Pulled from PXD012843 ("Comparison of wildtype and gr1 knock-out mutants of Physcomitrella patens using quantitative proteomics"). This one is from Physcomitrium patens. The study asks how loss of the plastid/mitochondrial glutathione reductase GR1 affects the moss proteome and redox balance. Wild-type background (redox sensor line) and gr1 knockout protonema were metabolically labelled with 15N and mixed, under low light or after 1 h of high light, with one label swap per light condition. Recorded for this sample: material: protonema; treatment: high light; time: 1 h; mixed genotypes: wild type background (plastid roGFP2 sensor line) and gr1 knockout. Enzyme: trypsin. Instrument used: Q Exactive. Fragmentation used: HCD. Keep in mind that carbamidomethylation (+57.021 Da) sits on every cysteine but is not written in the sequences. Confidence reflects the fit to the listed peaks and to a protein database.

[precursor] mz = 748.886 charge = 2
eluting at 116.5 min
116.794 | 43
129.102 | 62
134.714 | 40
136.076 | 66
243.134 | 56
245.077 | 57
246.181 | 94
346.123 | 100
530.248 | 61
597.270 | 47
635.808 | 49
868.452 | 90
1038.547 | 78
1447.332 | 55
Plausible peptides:
1) DETLAVGEHALDVK | high
Molecular formula: C64H105N17O24
Theoretical neutral mass: 1495.7518 Da
Bond coverage: 6 of 13
Protein: leucine--tRNA ligase (LOC112283068, A0A7I4BX43)
Protein's organism: Physcomitrium patens
Order taken from the database: D1-E2, G7-D12, V13-K14
Fragment ions:
116.794 | 43 = unassigned
129.102 | 62 = y1-H2O
134.714 | 40 = unassigned
136.076 | 66 = unassigned
243.134 | 56 = unassigned
245.077 | 57 = b2
246.181 | 94 = y2
346.123 | 100 = b3
530.248 | 61 = b5
597.270 | 47 = unassigned
635.808 | 49 = unassigned
868.452 | 90 = y8
1038.547 | 78 = y10
1447.332 | 55 = unassigned